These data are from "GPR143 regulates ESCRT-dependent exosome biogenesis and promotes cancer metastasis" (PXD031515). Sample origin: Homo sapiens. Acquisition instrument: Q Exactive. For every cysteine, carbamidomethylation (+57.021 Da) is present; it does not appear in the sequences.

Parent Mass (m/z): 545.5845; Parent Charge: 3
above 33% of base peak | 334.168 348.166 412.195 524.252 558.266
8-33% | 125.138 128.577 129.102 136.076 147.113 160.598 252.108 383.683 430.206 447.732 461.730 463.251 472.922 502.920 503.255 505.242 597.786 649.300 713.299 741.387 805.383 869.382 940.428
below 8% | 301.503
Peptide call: SRADAGHAGVSANM(+15.99)M(+15.99)K (near certain)
Mods: oxidation on M14 and oxidation on M15
Elemental formula: C63H107N23O24S2
Matched intensity: 63%
Bonds covered: 9 of 15
Protein's organism: Homo sapiens
Neutral mass: 1633.732 Da
Explained peaks:
* 129.10 = y1-18
* 147.11 = y1
* 348.17 = b7^2
* 383.68 = b8^2
* 412.20 = b9^2
* 430.21 = b4
* 461.73 = b10^2
* 505.24 = b11^2
* 524.25 = p-64^3
* 558.27 = b6
* 597.79 = b13^2
* 649.30 = y6-64
* 713.30 = y6
* 805.38 = b9-18
* 869.38 = y8
* 940.43 = y9